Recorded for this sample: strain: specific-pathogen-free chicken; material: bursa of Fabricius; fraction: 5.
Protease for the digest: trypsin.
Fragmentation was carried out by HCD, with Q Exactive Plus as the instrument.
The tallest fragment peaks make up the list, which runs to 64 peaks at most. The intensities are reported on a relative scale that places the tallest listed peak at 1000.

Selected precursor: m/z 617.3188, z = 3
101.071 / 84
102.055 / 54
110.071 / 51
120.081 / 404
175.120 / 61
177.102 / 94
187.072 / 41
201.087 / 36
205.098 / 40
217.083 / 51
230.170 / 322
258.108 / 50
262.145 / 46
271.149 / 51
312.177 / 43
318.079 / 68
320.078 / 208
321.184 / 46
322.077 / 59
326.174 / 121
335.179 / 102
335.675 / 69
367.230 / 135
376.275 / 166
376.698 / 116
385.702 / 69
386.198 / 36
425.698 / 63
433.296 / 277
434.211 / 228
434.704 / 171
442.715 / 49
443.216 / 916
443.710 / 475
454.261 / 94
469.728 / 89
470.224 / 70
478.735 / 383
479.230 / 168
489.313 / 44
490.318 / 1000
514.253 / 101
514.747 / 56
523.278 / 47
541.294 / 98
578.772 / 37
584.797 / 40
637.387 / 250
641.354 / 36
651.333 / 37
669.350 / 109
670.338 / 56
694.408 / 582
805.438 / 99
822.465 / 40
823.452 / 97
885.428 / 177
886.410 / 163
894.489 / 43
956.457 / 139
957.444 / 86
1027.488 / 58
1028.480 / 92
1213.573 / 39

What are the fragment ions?
imm Q (101.071); imm H (110.071); imm F (120.081); int GF-CO (177.102); int DA (187.072); int AQ[Deamidated] (201.087); int GF (205.098); int TD (217.083); intact tag (230.170); int DAA (258.108); b3-H2O²⁺ (262.145); b3²⁺ (271.149); b4-H2O²⁺ (326.174); b4²⁺ (335.179); b1 (367.230); y1 (376.275); b5-H2O²⁺ (376.698); b5²⁺ (385.702); y2 (433.296); b6-H2O²⁺ (434.211); b6-NH3²⁺ (434.704); b6²⁺ (443.216); b2 (454.261); b7-H2O²⁺ (469.728); b7-NH3²⁺ (470.224); b7²⁺ (478.735); y3 (490.318); b8²⁺ (514.253); b3-H2O (523.278); b3 (541.294); b9²⁺ (578.772); y4 (637.387); a4 (641.354); b4-H2O (651.333); b4 (669.350); y5 (694.408); y6 (823.452); b6 (885.428); y7 (894.489); b7 (956.457); b8 (1027.488); b10 (1213.573)

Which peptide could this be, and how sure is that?
[TMT6plex]-HSSQTDAAQ[Deamidated]GFGGK[TMT6plex]
How sure: highly likely
Runners-up: none

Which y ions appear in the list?
y1, y2, y3, y4, y5, y6 and y7.

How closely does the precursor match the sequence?
The expected m/z is 617.3197, making the error -1.4 ppm.